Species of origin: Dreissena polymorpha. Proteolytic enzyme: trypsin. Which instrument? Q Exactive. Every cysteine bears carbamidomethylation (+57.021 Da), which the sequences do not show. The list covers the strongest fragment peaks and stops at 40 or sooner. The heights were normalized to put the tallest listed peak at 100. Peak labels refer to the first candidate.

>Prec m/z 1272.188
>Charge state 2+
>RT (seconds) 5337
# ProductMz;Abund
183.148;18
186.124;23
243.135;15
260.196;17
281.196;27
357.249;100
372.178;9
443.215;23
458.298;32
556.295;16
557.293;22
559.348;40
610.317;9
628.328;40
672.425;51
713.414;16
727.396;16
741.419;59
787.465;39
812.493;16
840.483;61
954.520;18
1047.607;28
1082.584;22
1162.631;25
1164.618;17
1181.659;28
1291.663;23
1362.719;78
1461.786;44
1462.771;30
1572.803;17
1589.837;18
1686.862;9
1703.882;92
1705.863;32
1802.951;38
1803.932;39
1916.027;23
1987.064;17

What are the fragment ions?
260.196: y2; 357.249: y3; 458.298: y4; 559.348: y5; 672.425: y6; 787.465: y7; 1047.607: y9; 1162.631: y10; 1291.663: y11; 1362.719: y12; 1461.786: y13; 1589.837: y14; 1703.882: y15; 1802.951: y16; 1916.027: y17; 1987.064: y18; 186.124: b2; 557.293: b5; 628.328: b6; 741.419: b7; 840.483: b8; 954.520: b9; 1082.584: b10; 1181.659: b11; 1572.803: y14-NH3; 1686.862: y15-NH3; 281.196: b3-H2O; 610.317: b6-H2O; 1164.618: b11-NH3; 713.414: a7; 243.135: IE internal; 372.178: IEE internal; 443.215: IEEA internal

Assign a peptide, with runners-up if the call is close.
GKIEEALVNQVAEDFIDITTPLK
Conf.: 99%

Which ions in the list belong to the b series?
b2, b5, b6, b7, b8, b9, b10 and b11.

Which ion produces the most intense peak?
The identity of the m/z 357.249 peak is y3: the last 3 residues (PLK), charge 1+.

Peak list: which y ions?
y2, y3, y4, y5, y6, y7, y9, y10, y11, y12, y13, y14, y15, y16, y17 and y18.

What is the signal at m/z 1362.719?
Identity of m/z 1362.719: y12 - the last 12 residues (AEDFIDITTPLK), charge 1+.